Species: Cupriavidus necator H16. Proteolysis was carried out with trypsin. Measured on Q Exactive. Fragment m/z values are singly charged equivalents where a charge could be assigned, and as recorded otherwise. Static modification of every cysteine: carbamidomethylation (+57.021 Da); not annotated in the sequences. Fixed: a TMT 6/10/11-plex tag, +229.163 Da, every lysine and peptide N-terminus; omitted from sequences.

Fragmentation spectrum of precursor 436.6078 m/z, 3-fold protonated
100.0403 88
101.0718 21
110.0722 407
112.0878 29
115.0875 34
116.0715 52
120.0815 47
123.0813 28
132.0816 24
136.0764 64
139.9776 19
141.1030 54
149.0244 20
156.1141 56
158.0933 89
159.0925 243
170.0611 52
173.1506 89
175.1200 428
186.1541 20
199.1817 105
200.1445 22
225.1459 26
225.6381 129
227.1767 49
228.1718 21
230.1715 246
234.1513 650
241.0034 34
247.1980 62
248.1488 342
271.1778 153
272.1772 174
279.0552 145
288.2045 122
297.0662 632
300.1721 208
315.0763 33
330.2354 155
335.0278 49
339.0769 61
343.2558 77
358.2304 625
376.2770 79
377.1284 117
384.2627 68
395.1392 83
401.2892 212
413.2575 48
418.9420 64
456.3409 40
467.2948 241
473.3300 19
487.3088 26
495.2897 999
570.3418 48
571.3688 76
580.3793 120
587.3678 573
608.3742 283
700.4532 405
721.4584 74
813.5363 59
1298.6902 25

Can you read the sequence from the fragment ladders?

Precursor neutral mass is 1306.802 Da (m/z 436.6078, charge state 3+).

y ions: C-terminus first, starting mass water plus a proton (19.018):
y1 175.1200: +156.1022 = R
y2 288.2045: +113.0845 = L/I
y3 401.2892: +113.0847 = L/I
y4 587.3678: +186.0786 = W
y5 700.4532: +113.0854 = L/I
y6 813.5363: +113.0831 = L/I
How far from the last y ion to MH+? 494.27 = a gap that may be H + Q, after taking off the terminal +229.16 (this step gives no order)

b ladder, read from the N-terminal end, beginning with a proton (1.007):
b1 358.2304: +357.2231 = Q with the terminal +229.16
b2 495.2897: +137.0593 = H
b3 608.3742: +113.0845 = L/I
b4 721.4584: +113.0842 = L/I

With a calculated mass of 1306.808 Da, QHLLWLLR is the matched peptide. The steps do not tell L from I, so the letters chosen there are not shown by the ladders.

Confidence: very high, 99%
Peaks accounted for: b2 495.29, b1 358.23, y4 587.37, y1 175.12, H immonium 110.07, y5 700.45, b2 2+ 248.15, b3 608.37, tag ion 230.17, W immonium 159.09, a2 467.29, y3 401.29, int. LW 300.17, int. LW-CO 272.18, a1 330.24, y2-NH3 271.18, y2 288.20, a3 580.38, int. LL-CO 199.18, y1-NH3 158.09, b4 721.46, y3-NH3 384.26, y6 813.54, int. LL 227.18, int. LLW 413.26, y4-NH3 570.34, R-NH3 immonium 112.09, Q immonium 101.07